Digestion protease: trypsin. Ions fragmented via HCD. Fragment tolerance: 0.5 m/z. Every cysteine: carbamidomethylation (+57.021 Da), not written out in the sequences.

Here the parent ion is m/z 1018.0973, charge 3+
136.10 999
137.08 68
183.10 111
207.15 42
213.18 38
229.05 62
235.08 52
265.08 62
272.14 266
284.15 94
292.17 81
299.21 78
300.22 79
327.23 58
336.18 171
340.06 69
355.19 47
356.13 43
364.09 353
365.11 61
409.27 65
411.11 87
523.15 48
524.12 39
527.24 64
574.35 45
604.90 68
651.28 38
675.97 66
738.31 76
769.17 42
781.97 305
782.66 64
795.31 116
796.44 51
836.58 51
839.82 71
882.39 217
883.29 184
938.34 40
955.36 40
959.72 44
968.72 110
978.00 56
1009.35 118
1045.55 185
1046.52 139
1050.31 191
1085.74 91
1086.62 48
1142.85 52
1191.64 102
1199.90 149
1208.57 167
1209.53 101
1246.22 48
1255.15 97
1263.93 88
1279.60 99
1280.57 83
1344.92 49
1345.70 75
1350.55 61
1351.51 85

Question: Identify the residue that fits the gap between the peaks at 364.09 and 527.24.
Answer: Spacing 163.15 -> tyrosine (Y), residue mass 163.06.

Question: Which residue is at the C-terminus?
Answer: Arginine, i.e. R.

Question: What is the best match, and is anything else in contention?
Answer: [+42.0106]-SAYYQNNAYEEDPDAAYYSGSQNHPR, 99%

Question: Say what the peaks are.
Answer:
272.14 y2
409.27 y3
651.28 y5
738.31 y6
795.31 y7
882.39 y8
1045.55 y9
1208.57 y10
604.90 y10++
1279.60 y11
1350.55 y12
675.97 y12++
781.97 y14++
839.82 y15++
968.72 y17++
1050.31 y18++
1199.90 y21++
1263.93 y22++
364.09 b3
527.24 b4
769.17 b6
183.10 b2-H2O
336.18 a3
1085.74 y19++ or b18++
136.10 imm. Y
365.11 b3 iso1
796.44 y7 iso1
1046.52 y9 iso1
1209.53 y10 iso1
1280.57 y11 iso1

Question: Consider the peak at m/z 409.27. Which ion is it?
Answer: m/z 409.27 is assigned as y3, that is, the last 3 residues (HPR), charge 1+.

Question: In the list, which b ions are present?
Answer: b3, b4 and b6.

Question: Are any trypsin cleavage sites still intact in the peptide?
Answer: Count: 0.